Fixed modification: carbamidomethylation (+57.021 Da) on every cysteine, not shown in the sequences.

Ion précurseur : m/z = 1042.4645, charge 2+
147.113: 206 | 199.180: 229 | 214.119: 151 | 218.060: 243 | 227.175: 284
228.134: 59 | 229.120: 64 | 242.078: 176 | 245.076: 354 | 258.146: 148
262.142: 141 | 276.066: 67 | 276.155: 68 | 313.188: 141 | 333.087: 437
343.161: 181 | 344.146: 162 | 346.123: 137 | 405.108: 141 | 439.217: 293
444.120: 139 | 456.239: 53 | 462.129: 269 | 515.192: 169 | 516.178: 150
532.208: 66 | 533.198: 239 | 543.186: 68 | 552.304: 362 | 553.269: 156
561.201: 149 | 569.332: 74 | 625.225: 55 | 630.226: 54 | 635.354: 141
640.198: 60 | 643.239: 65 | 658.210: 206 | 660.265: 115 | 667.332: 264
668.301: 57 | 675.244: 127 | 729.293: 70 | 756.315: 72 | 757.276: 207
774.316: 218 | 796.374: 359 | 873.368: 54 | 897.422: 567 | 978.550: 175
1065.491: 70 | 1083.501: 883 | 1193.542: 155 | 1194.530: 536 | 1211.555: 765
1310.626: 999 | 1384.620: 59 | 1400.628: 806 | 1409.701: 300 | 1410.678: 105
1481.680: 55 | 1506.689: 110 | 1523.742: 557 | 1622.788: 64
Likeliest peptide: GCDEVNVVQWTEDLYEK
P(correct): 99%
Elemental formula: C90H134N22O33S; Mass error: -2.9 ppm; Backbone bonds with an ion: 15 of 16; Source protein: Quinone oxidoreductase (LOC113503982, A0A7E5WMH9); Position in protein: 242-258; Species: Trichoplusia ni; Measured neutral mass: 2082.914 Da; Residues the ladder does not order: G1-C2
Interpreted peaks:
147.113: 206 <y1> | 199.180: 229 <?> | 214.119: 151 <internal-VN> | 218.060: 243 <b2> | 227.175: 284 <?>
228.134: 59 <internal-VQ> | 229.120: 64 <internal-EV> | 242.078: 176 <?> | 245.076: 354 <internal-DE> | 258.146: 148 <y2-H2O>
262.142: 141 <?> | 276.066: 67 <internal-CD> | 276.155: 68 <y2> | 313.188: 141 <internal-VNV> | 333.087: 437 <b3>
343.161: 181 <internal-EVN> | 344.146: 162 <internal-DEV> | 346.123: 137 <internal-TED> | 405.108: 141 <internal-CDE> | 439.217: 293 <y3>
444.120: 139 <b4-H2O> | 456.239: 53 <?> | 462.129: 269 <b4> | 515.192: 169 <?> | 516.178: 150 <?>
532.208: 66 <internal-WTED> | 533.198: 239 <?> | 543.186: 68 <b5-H2O> | 552.304: 362 <y4> | 553.269: 156 <?>
561.201: 149 <b5> | 569.332: 74 <?> | 625.225: 55 <?> | 630.226: 54 <?> | 635.354: 141 <?>
640.198: 60 <?> | 643.239: 65 <?> | 658.210: 206 <b6-NH3> | 660.265: 115 <?> | 667.332: 264 <y5>
668.301: 57 <?> | 675.244: 127 <b6> | 729.293: 70 <?> | 756.315: 72 <?> | 757.276: 207 <b7-NH3>
774.316: 218 <b7> | 796.374: 359 <y6> | 873.368: 54 <b8> | 897.422: 567 <y7> | 978.550: 175 <?>
1065.491: 70 <y8-H2O> | 1083.501: 883 <y8> | 1193.542: 155 <y9-H2O> | 1194.530: 536 <y9-NH3> | 1211.555: 765 <y9>
1310.626: 999 <y10> | 1384.620: 59 <?> | 1400.628: 806 <?> | 1409.701: 300 <y11> | 1410.678: 105 <?>
1481.680: 55 <?> | 1506.689: 110 <?> | 1523.742: 557 <y12> | 1622.788: 64 <?>

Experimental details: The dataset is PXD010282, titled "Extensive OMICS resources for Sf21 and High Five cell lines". Species in the dataset: Spodoptera frugiperda and Trichoplusia ni. Sample conditions: strain: High Five; material: cells; extract: tryptic peptides, high pH reversed-phase prefractionated; method: MaxQuant Andromeda peak list, HCD FTMS. The peptides result from digestion with trypsin. The software merged each recognised isotope cluster into one peak at charge 1.